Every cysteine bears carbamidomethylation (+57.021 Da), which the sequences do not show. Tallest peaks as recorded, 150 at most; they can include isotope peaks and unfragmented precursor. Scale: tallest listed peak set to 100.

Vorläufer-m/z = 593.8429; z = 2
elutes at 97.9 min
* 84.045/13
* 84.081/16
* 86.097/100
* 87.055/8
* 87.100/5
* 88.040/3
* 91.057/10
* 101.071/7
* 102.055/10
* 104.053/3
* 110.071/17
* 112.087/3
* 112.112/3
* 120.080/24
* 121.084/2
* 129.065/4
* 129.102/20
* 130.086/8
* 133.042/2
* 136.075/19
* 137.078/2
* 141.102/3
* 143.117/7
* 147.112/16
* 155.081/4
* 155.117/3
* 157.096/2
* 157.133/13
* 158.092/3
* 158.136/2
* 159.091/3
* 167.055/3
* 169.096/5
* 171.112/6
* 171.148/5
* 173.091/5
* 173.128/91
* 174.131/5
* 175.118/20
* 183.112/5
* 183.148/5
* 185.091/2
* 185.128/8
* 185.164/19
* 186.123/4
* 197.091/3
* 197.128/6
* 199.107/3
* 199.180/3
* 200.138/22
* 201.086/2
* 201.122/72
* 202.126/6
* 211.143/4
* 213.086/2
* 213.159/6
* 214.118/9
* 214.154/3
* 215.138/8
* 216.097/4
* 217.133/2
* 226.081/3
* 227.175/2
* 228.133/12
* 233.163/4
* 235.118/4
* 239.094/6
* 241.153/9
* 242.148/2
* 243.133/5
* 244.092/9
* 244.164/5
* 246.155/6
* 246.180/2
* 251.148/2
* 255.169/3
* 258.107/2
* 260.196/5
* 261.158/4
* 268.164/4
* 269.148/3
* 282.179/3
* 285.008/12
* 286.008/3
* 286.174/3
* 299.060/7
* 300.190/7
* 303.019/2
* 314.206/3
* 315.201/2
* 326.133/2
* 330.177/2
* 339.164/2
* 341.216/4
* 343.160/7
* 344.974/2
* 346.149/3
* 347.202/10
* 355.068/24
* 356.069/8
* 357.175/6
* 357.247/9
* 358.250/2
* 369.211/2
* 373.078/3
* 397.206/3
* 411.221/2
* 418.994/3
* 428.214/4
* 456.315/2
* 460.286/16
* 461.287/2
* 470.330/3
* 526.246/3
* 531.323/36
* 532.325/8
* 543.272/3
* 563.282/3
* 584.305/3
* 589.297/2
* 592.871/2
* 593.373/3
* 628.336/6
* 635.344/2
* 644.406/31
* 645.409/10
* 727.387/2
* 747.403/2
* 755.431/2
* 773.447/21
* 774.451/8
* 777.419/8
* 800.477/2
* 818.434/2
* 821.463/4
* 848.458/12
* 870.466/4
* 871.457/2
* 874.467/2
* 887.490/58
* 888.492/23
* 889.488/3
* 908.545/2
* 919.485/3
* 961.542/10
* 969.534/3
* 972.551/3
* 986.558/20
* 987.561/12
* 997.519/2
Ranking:
* SLVNELALTAR [99%]
PTMs: none; Theoretical neutral mass: 1185.6717 Da; Matched intensity: 62%; Backbone bonds with an ion: 9 of 10; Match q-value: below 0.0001; Protein: Delta(3,5)-Delta(2,4)-dienoyl-CoA isomerase, mitochondrial (ECH1, A0A671US24); Organism: Sparus aurata; Residues the ladder does not order: S1-L2
Peak identities:
- y(1) +R, 175.12
- y(2) +A, 246.16
- y(3) +T, 347.20
- y(4) +L, 460.29
- y(5) +A, 531.32
- y(6) +L, 644.41
- y(7) +E, 773.45
- y(8) +N, 887.49
- y(9) +V, 986.56
- b(2) +SL, 201.12
- b(3) +V, 300.19
- b(5) +NE, 543.27
- b(7) +LA, 727.39
- y(1)-NH3, 158.09
- y(3)-NH3, 330.18
- y(7)-H2O, 755.43
- y(8)-NH3, 870.47
- y(9)-NH3, 969.53
- b(2)-H2O, 183.11
- b(3)-H2O, 282.18
- b(4)-NH3, 397.21
- b(5)-NH3, 526.25
- a(2), 173.13
- internal-TA-H2O, 155.08
- internal-LA-CO, 157.13
- internal-TA, 173.09
- internal-LA, 185.13
- internal-LV-CO, 185.16
- internal-VN-CO, 186.12
- internal-LT-H2O, 197.13
- internal-LV, 213.16
- internal-VN, 214.12
- internal-LT, 215.14
- internal-NE-CO, 216.10
- internal-NE-H2O, 226.08
- internal-EL, 243.13
- internal-NE, 244.09
- internal-ALT-H2O, 268.16
- internal-ALT, 286.17
- internal-NEL-H2O, 339.16
- internal-VNE, 343.16
- internal-NEL, 357.18
- internal-NELA, 428.21
- Imm-E-H2O, 84.05
- Imm-L/I, 86.10
- Imm-N, 87.06
- Imm-E, 102.06
- Imm-R-NH3, 112.09
- Imm-L/I isotope, 87.10
- internal-LA-CO isotope, 158.14
- a(2) isotope, 174.13
- b(2) isotope, 202.13
- y(4) isotope, 461.29
- y(5) isotope, 532.33
- y(6) isotope, 645.41
- y(7) isotope, 774.45
- y(8) isotope, 888.49
- y(8) 2nd isotope, 889.49
- y(9) isotope, 987.56

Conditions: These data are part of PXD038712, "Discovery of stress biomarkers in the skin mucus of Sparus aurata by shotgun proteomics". Organism(s): Sparus aurata. Sample conditions: material: skin mucus; treatment: repeated net-handling. Digestion enzyme: trypsin. MS used: Q Exactive.